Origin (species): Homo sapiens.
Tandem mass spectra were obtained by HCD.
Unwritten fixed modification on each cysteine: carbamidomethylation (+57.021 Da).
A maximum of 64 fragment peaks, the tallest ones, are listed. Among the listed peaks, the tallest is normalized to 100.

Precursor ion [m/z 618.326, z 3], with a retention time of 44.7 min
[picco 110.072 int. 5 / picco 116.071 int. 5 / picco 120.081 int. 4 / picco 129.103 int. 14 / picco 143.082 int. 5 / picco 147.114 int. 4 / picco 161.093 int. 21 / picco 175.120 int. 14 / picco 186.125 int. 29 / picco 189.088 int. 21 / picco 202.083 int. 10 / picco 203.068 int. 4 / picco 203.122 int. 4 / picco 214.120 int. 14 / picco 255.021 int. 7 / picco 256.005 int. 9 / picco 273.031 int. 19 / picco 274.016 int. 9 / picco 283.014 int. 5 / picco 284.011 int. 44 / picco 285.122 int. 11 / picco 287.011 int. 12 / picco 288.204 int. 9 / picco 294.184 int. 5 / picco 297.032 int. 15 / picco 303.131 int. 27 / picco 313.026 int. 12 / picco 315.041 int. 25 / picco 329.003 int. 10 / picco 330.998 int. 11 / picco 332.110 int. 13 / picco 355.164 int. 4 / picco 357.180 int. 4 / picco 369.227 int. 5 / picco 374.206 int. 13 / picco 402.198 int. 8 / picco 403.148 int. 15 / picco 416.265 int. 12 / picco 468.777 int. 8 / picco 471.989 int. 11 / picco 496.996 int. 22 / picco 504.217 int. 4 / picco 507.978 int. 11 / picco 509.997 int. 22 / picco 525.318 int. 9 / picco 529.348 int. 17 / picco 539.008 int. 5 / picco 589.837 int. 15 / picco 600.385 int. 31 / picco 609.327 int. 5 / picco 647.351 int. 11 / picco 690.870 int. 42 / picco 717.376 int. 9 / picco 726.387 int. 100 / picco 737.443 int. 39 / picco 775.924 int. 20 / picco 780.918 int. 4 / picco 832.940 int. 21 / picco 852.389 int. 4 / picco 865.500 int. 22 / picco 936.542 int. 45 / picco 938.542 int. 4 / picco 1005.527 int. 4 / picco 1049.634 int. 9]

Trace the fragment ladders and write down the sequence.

Precursor at m/z 618.326 and 3+, hence neutral mass 1851.956 Da.

y ions in order from the C-terminus, measured from water plus a proton (19.018):
y1 175.120: +156.102 = R
y2 288.204: +113.084 = L/I
y3 416.265: +128.061 = Q
y4 529.348: +113.083 = L/I
y5 600.385: +71.037 = A
y6 737.443: +137.058 = H
y7 865.500: +128.057 = Q
y8 936.542: +71.042 = A
y9 1049.634: +113.092 = L/I
Delta (MH+ - last y): 803.33 = unidentified residues

Reading from the N-terminal end, the b series starts at a proton (1.007):
b2 189.088: +188.081 = a mass that would fit G + M, or S + T
b3 303.131: +114.043 = N
b4 402.198: +99.067 = V

b 402.198 plus y 1049.634 differs from the neutral mass plus two protons by 402.14 = unidentified residues

Sequence with mass gaps: [188.081]NV[402.14]LAQHALQLR. L stands for leucine or isoleucine, which have the same mass.

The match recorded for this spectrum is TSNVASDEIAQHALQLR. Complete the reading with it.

The gap of 188.081 is TS, calculated 188.080.
The gap of 402.14 is ASDE, calculated 402.139.
Peptide mass: 1851.944 Da (calculated).

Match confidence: 99%
Peak labels:
110.072	H immonium
161.093	a2
175.120	y1
186.125	internal NV-CO
189.088	b2
202.083	internal SN
203.068	internal SD
214.120	internal NV
285.122	b3-H2O
288.204	y2
303.131	b3
332.110	internal SDE
369.227	y6(2+)
374.206	a4
402.198	b4
403.148	internal ASDE
416.265	y3
468.777	y8(2+)
525.318	y9(2+)
529.348	y4
589.837	y10(2+)
600.385	y5
647.351	y11(2+)
690.870	y12(2+)
717.376	y13-H2O(2+)
726.387	y13(2+)
737.443	y6
775.924	y14(2+)
832.940	y15(2+)
865.500	y7
936.542	y8
1049.634	y9